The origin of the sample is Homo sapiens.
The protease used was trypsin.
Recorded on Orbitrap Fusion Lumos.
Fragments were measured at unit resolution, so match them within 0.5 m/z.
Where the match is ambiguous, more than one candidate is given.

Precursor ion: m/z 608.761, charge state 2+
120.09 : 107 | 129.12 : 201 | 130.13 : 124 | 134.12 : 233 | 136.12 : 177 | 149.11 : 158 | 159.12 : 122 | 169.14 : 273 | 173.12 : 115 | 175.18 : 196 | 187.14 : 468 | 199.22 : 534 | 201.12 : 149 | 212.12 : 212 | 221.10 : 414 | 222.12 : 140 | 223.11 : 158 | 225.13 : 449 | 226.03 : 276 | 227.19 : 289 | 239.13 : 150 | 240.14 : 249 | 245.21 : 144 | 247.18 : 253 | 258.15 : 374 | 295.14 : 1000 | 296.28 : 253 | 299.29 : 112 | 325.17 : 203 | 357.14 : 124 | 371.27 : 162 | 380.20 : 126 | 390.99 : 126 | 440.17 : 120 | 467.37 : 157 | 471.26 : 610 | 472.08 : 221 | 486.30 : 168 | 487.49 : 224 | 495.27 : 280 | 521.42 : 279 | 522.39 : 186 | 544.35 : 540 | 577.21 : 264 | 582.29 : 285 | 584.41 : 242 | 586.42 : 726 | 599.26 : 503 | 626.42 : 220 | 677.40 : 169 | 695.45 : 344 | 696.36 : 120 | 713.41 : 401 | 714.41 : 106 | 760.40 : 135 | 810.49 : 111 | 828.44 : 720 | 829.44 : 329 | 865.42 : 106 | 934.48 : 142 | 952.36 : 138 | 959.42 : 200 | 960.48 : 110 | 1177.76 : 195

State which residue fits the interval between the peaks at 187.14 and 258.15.
Subtraction gives 71.01, which matches the residue mass of alanine (A) (71.04).

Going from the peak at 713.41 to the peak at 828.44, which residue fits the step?
The distance between the peaks is 115.03, which fits the residue mass of aspartate (D), 115.03.

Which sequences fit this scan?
{"EGAMDELHSLD": "very high"}

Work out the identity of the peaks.
y7+ 828.44, y4+ 471.26, y10++ 544.35, p-H2O++ 599.26, b2+ 187.14, y6+ 713.41, b3+ 258.15, y7+ isotope 829.44, b2-H2O+ 169.14, y2+ 247.18, b3-H2O+ 240.14, y5+ 584.41, y1+ 134.12, y4+ isotope 472.08, y8+ 959.42, b4-H2O+ 371.27, b9-H2O+ 952.36, a2+ 159.12, y8+ isotope 960.48, y6+ isotope 714.41, b8-H2O+ 865.42

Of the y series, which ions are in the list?
y1, y2, y4, y5, y6, y7, y8 and y10.

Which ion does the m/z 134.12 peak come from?
Identity of m/z 134.12: y1+ - the last residue (D), charge 1+.